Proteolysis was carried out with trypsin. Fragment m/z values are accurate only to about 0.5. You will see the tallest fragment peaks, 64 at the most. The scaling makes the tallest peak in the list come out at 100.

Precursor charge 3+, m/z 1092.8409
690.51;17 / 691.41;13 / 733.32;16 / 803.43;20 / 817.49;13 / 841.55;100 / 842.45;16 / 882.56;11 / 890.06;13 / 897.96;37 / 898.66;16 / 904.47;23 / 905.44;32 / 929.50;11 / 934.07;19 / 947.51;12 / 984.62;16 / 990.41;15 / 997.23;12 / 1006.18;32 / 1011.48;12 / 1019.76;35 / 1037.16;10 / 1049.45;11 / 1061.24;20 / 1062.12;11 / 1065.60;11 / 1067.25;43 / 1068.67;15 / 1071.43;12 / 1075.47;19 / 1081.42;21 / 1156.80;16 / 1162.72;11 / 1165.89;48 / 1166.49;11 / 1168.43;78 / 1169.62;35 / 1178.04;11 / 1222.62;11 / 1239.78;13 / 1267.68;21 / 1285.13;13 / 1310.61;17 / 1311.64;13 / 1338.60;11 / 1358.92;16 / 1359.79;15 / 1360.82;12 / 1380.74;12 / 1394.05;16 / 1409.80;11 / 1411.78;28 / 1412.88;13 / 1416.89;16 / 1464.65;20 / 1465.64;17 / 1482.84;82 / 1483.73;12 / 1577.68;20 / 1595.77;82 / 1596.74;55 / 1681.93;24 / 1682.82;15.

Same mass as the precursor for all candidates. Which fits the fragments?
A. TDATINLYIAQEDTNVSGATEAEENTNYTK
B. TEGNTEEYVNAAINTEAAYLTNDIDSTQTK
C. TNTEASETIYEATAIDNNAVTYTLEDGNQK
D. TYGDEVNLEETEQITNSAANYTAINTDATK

TNTEASETIYEATAIDNNAVTYTLEDGNQK, labeled C. Totals of matched b and y ions: 1 for A, 0 for B, 20 for C and 2 for D.

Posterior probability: 0.99
Assignments: y(15)++ (841.55); b(14) (1482.84); b(15) (1595.77); y(10) (1168.43); b(15) isotope (1596.74); y(21)++ (1165.89); y(9) (1067.25); y(16)++ (897.96); y(10) isotope (1169.62); y(19)++ (1019.76); b(13) (1411.78); y(15) (1681.93); y(8) (904.47); y(11) (1267.68); y(7) (803.43); b(14)-H2O (1464.65); b(14)-H2O isotope (1465.64); b(12) (1310.61); y(6) (690.51); b(7) (733.32); b(25)++ (1358.92); y(15) isotope (1682.82); b(24)-H2O++ (1285.13); b(12) isotope (1311.64); b(13) isotope (1412.88); b(9) (947.51); b(14) isotope (1483.73); y(25)++ (1380.74); y(9)-H2O (1049.45); y(12) (1338.60); b(9)-H2O (929.50)